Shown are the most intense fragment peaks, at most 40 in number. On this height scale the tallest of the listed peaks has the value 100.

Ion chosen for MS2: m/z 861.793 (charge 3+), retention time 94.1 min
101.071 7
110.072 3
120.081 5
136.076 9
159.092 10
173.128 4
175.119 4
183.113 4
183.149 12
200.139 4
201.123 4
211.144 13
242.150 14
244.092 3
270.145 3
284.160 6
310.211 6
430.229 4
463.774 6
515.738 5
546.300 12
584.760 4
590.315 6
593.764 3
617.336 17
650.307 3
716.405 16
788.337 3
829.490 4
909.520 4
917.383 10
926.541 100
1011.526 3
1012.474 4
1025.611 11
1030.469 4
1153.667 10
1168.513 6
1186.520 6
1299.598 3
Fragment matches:
* 175.119 = y1
* 546.300 = y5
* 617.336 = y6
* 716.405 = y7
* 829.490 = y8
* 926.541 = y9
* 463.774 = y9(2+)
* 1025.611 = y10
* 1153.667 = y11
* 430.229 = b4
* 788.337 = b7
* 917.383 = b8
* 1030.469 = b9
* 909.520 = y9-NH3
* 284.160 = b3-H2O
* 1186.520 = b11-H2O
* 1299.598 = b12-H2O
* 173.128 = internal-SI-CO
* 183.113 = internal-SI-H2O
* 183.149 = internal-PL-CO
* 201.123 = internal-SI
* 211.144 = internal-PL
* 242.150 = internal-IQ
* 244.092 = internal-QD
* 310.211 = internal-VPL
* 101.071 = imm Q
Top hit: TSIQDQDELSSLLQVPLVAGTVNR - 99%
Mods: none; Calculated monoisotopic mass: 2582.3552 Da; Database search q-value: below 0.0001; Protein: Eukaryotic translation initiation factor 6 (eIF6, P56538); Neutral mass: 2582.357 Da; Order not shown by the fragments: T1-Q4, D5-D7, S10-L13, G20-N23

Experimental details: Sample from Drosophila melanogaster. The sample was digested using trypsin. MS2 spectra: HCD, acquired on Q Exactive.